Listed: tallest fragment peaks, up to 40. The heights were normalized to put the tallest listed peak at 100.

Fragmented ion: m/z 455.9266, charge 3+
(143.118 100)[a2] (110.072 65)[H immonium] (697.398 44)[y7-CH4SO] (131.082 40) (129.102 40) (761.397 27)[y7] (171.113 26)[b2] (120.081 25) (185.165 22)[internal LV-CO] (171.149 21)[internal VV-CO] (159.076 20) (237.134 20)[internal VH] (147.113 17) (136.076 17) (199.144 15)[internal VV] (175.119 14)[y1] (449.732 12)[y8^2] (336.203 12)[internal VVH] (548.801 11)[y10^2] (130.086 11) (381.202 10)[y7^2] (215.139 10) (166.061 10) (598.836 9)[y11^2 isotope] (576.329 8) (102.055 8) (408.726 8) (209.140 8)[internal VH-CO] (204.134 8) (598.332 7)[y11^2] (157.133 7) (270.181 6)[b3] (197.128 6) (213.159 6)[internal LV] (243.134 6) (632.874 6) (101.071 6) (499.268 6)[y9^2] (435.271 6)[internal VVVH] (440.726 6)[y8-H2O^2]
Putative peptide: GLVVVHPM(+15.99)TALGR 99%
Theoretical neutral mass: 1364.7598 Da | Cleavages seen: 6 of 12 | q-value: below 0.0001 | Residues the ladder does not order: G1-L2, P7-G12

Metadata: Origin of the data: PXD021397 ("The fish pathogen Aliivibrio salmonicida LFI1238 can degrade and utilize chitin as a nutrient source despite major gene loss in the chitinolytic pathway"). Biological source: Aliivibrio salmonicida LFI1238. Experimental condition: strain: LFI1238; medium: minimal medium with 1% beta-chitin as sole carbon source; time: mid-exponential phase. The protease used was trypsin. Spectra from Q Exactive, fragmentation method HCD.